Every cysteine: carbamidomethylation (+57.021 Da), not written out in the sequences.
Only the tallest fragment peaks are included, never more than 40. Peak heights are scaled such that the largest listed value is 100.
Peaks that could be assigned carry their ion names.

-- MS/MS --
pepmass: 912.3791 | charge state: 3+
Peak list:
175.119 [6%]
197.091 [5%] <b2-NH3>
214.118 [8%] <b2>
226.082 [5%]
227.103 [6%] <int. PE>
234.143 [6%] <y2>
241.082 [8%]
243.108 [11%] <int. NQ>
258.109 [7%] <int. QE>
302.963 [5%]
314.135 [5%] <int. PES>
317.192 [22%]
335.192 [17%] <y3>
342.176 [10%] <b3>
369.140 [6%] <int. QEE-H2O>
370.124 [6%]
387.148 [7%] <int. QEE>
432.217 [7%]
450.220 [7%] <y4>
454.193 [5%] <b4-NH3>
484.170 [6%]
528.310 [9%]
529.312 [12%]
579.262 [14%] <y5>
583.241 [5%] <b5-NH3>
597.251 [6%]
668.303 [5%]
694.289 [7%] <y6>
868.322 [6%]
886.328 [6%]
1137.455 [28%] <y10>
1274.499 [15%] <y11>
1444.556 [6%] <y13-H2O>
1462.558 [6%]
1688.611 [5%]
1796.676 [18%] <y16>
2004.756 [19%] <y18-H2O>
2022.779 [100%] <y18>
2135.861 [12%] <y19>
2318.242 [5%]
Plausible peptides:
1. VNQEELPESCSSTHGEEQDEDTSK (firm)
Modified residues: only the fixed ones; Chemical formula: C107H167N31O51S; Theoretical neutral mass: 2734.1148 Da; Mass error: +0.2 ppm; Bond coverage: 12 of 23; Stretches of unproven order: V1-N2, P7-E8, S9-T13, G15-Q18, S23-K24

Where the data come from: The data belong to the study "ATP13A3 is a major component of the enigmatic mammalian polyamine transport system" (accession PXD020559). The specimen is from Cricetulus griseus. Conditions of this sample: strain: CHO cells; material: cells; extract: membrane fraction. The sample was digested using trypsin. The mass spectrometer used for acquisition was Q Exactive HF. Charge deconvolution was applied to those fragments whose charge was readable.